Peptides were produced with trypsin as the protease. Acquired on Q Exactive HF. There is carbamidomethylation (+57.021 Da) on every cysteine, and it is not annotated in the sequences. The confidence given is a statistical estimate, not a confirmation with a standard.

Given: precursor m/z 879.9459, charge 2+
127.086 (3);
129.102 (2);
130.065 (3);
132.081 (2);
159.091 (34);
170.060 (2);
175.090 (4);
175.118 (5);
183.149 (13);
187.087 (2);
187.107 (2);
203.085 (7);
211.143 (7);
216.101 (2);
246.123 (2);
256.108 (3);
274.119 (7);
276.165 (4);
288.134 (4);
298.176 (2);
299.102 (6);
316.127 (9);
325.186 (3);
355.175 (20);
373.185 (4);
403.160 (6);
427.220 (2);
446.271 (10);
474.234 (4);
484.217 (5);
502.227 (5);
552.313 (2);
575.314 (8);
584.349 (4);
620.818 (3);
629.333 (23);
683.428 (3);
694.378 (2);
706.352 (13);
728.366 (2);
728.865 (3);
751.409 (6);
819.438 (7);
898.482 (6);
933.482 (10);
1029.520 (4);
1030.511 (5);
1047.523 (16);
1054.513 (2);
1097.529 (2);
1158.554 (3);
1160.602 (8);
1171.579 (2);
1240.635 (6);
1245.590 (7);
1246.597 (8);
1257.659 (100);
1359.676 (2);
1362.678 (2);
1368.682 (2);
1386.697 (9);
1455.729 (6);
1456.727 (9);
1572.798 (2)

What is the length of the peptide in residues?
Residue count: 15.

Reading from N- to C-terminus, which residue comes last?
R, arginine.

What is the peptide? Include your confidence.
- VSWEPLNNLMEGLTR - 0.99

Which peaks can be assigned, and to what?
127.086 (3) unassigned;
129.102 (2) unassigned;
130.065 (3) unassigned;
132.081 (2) unassigned;
159.091 (34) imm W;
170.060 (2) unassigned;
175.090 (4) unassigned;
175.118 (5) y(1)+;
183.149 (13) int. PL-CO;
187.087 (2) unassigned;
187.107 (2) b(2)+;
203.085 (7) unassigned;
211.143 (7) int. PL;
216.101 (2) unassigned;
246.123 (2) int. SW-CO;
256.108 (3) int. SW-H2O;
274.119 (7) int. SW;
276.165 (4) y(2)+;
288.134 (4) int. WE-CO;
298.176 (2) unassigned;
299.102 (6) unassigned;
316.127 (9) int. WE;
325.186 (3) int. PLN;
355.175 (20) b(3)-H2O+;
373.185 (4) b(3)+;
403.160 (6) int. SWE;
427.220 (2) unassigned;
446.271 (10) y(4)+;
474.234 (4) a(4)+;
484.217 (5) b(4)-H2O+;
502.227 (5) b(4)+;
552.313 (2) int. PLNNL;
575.314 (8) y(5)+;
584.349 (4) unassigned;
620.818 (3) y(11)-NH3++;
629.333 (23) y(11)++;
683.428 (3) unassigned;
694.378 (2) unassigned;
706.352 (13) y(6)+;
728.366 (2) unassigned;
728.865 (3) unassigned;
751.409 (6) unassigned;
819.438 (7) y(7)+;
898.482 (6) unassigned;
933.482 (10) y(8)+;
1029.520 (4) y(9)-H2O+;
1030.511 (5) unassigned;
1047.523 (16) y(9)+;
1054.513 (2) unassigned;
1097.529 (2) unassigned;
1158.554 (3) unassigned;
1160.602 (8) y(10)+;
1171.579 (2) unassigned;
1240.635 (6) y(11)-NH3+;
1245.590 (7) unassigned;
1246.597 (8) unassigned;
1257.659 (100) y(11)+;
1359.676 (2) unassigned;
1362.678 (2) unassigned;
1368.682 (2) y(12)-H2O+;
1386.697 (9) y(12)+;
1455.729 (6) unassigned;
1456.727 (9) unassigned;
1572.798 (2) unassigned
Likely co-fragmented peptide: AMVPLSEMFGYATALR, 2+, precursor 878.94. Ions: b(2)+ 203.09, b(7)+ 728.37, y(7)+ 751.41, y(8)+ 898.48, y(10)+ 1158.55, y(11)+ 1245.59, y(13)+ 1455.73